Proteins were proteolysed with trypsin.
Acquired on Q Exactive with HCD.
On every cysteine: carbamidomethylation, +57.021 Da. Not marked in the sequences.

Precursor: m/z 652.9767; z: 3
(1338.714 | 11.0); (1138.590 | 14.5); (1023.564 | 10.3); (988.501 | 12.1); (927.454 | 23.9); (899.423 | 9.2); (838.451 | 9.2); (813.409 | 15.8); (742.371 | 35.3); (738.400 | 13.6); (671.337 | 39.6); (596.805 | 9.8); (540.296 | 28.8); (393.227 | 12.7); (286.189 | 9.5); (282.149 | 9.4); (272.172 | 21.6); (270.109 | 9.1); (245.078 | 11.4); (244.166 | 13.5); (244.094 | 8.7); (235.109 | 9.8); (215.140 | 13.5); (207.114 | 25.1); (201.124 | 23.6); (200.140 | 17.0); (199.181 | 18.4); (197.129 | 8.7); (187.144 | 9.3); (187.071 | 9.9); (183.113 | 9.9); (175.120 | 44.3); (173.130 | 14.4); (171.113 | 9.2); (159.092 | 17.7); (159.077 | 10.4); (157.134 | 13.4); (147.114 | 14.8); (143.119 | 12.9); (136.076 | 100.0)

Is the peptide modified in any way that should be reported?
Modifications to report: none.

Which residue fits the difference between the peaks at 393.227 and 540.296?
Peak-to-peak difference 147.069; matches phenylalanine (F), residue mass 147.068.

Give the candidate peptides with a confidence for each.
1) AKDELNNNMNAAMFAFR, probability 0.99

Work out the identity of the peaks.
[(175.120, "y1"), (183.113, "b2-17"), (200.140, "b2"), (393.227, "y3"), (540.296, "y4"), (671.337, "b6"), (742.371, "y6"), (813.409, "y7"), (899.423, "b8"), (927.454, "y8")]

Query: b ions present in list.
b2, b6 and b8.

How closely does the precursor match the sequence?
Calc. m/z 652.9733, error +5.1 ppm.

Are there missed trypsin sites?
The count is 1, after K2.